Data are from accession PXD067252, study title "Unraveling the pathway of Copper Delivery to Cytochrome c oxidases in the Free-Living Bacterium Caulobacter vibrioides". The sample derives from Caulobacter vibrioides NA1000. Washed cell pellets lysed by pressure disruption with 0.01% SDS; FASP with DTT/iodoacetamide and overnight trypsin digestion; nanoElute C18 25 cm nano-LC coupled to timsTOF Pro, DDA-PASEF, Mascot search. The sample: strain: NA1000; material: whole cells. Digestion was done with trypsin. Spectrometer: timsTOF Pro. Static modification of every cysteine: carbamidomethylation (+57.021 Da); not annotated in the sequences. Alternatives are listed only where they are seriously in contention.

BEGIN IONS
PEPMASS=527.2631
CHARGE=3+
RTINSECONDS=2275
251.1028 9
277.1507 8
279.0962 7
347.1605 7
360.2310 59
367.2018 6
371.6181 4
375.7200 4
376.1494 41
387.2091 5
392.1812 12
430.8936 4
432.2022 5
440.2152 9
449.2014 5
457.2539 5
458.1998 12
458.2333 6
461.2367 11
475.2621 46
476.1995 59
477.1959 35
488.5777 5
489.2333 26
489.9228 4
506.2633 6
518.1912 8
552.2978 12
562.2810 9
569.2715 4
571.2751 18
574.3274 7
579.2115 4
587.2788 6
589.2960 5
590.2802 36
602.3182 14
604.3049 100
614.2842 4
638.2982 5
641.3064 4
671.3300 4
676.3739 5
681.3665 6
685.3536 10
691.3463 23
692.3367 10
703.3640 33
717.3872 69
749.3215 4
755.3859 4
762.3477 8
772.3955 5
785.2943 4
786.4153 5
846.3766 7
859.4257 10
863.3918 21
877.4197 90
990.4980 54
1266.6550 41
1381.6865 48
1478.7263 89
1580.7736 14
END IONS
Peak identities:
- int(DY-28), 251.1028
- int(DY), 279.0962
- y3, 360.2310
- int(PDY), 376.1494
- int(DYL), 392.1812
- a4, 449.2014
- y4-18, 457.2539
- int(EDGR), 458.1998
- y4-17, 458.2333
- y4, 475.2621
- b4, 477.1959
- int(PDYL), 489.2333
- int(CLED), 518.1912
- y9^2, 552.2978
- y5-17, 587.2788
- b5, 590.2802
- int(PDYLI), 602.3182
- y5, 604.3049
- b6-18, 685.3536
- y11^2, 691.3463
- b6, 703.3640
- y6, 717.3872
- int(PDYLIC), 762.3477
- b7, 863.3918
- y7, 877.4197
- y8, 990.4980
- y10, 1266.6550
- y11, 1381.6865
- y12, 1478.7263
Best candidate: TPDYLICLEDGRK
Certainty: 0.99
Mods: only the fixed ones
Error: -2.4 ppm
Intensity explained: 77%
Bonds covered: 10 of 12
From protein: ROS/MUCR transcriptional regulator MucR2 (mucR2, A0A0H3C684)
Species: Caulobacter vibrioides
Precursor neutral mass: 1578.767 Da